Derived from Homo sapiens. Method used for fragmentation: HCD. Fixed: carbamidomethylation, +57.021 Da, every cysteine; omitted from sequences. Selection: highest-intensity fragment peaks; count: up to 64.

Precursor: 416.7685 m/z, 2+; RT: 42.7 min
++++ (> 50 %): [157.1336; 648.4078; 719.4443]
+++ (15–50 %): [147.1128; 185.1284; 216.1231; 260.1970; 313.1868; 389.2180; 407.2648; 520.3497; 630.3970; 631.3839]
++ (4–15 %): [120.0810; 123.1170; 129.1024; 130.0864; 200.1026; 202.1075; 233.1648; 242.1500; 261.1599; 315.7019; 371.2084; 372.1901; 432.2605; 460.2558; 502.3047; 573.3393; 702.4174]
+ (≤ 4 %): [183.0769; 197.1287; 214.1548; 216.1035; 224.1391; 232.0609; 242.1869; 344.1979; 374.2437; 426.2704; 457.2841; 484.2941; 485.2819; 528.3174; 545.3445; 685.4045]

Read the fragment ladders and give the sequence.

Taking the precursor at m/z 416.7685 with its charge of 2+, we get a neutral mass of 831.522 Da.

y ladder (C-terminus first), start = water + proton (19.018):
y1 147.1128: +128.0950 = K
y2 260.1970: +113.0842 = L/I
y3 407.2648: +147.0678 = F
y4 520.3497: +113.0849 = L/I
y5 648.4078: +128.0581 = Q
y6 719.4443: +71.0365 = A
Remaining mass between the last y ion and MH+: 113.09 = L/I

b ladder from the N-terminus, baseline proton = 1.007:
b2 185.1284: +184.1211 = a mass that would fit A + L/I
b3 313.1868: +128.0584 = Q
b4 426.2704: +113.0836 = L/I
b5 573.3393: +147.0689 = F
Going from the last b ion to the whole peptide (MH+ minus water): 241.18 = a mass that would fit K + L/I

LAQLFIK is the matched peptide, and its calculated mass is 831.522 Da. The ladders do not distinguish L from I.

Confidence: 0.99
Labelled peaks:
y1 +K: 147.1128
y2 +I: 260.1970
y3 +F: 407.2648
y4 +L: 520.3497
y5 +Q: 648.4078
y6 +A: 719.4443
b2 +LA: 185.1284
b3 +Q: 313.1868
b4 +L: 426.2704
b5 +F: 573.3393
y1-H2O: 129.1024
y1-NH3: 130.0864
y2-H2O: 242.1869
y5-NH3: 631.3839
y6-NH3: 702.4174
a2: 157.1336
a5: 545.3445
internal AQ: 200.1026
internal QL-CO: 214.1548
internal LF-CO: 233.1648
internal QL: 242.1500
internal LF: 261.1599
internal LFI: 374.2437
internal QLF: 389.2180
internal AQLF: 460.2558
internal QLFI: 502.3047
imm(F): 120.0810